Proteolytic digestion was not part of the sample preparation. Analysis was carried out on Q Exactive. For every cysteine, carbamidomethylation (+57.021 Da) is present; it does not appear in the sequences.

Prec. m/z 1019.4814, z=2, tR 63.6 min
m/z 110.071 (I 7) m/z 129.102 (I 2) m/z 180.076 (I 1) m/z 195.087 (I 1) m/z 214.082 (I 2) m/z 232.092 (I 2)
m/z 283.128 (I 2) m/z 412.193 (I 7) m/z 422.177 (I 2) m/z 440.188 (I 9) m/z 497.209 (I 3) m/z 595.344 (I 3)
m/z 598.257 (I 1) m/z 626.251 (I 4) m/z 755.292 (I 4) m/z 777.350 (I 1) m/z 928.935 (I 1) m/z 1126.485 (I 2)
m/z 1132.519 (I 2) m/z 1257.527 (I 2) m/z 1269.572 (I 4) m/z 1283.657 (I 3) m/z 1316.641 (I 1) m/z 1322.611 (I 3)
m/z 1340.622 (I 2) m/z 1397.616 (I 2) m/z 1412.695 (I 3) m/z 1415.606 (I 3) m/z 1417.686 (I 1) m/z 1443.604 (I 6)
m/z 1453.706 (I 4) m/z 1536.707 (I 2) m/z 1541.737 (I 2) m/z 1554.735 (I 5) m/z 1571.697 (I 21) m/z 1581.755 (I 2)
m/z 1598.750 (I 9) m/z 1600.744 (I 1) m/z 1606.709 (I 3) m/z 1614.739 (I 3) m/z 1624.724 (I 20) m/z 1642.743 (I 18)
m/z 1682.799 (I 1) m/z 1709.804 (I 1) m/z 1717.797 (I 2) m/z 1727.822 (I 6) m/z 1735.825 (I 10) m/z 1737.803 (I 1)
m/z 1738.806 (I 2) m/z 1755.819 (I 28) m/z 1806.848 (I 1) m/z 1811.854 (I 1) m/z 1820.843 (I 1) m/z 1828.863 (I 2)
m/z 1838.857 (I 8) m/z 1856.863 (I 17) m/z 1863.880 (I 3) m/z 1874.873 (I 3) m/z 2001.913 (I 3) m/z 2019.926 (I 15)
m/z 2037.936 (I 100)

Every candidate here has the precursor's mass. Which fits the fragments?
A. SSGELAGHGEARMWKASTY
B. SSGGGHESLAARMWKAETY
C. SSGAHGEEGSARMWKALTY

C

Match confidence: confident, 99%
Ions assigned:
2037.936: parent
1755.819: b_17
1571.697: b_15
1624.724: b_16-H2O
1642.743: b_16
1856.863: b_18
1735.825: y_15
1598.750: y_14
440.188: b_5
1838.857: b_18-H2O
110.071: imm. H
412.193: a_5
1443.604: b_14
1727.822: a_17
626.251: b_7
755.292: b_8
1283.657: y_11
1412.695: y_12
497.209: b_6
1415.606: a_14
1863.880: y_17
595.344: y_5
1614.739: a_16
1257.527: b_13
422.177: b_5-H2O
1738.806: b_17-NH3
283.128: y_2
1126.485: b_12
1828.863: a_18
1717.797: y_15-H2O
1541.737: y_13
232.092: b_3
214.082: b_3-H2O
1806.848: y_16
777.350: b_15-H2O++
928.935: b_18++
195.087: int. HG
1737.803: b_17-H2O
598.257: a_7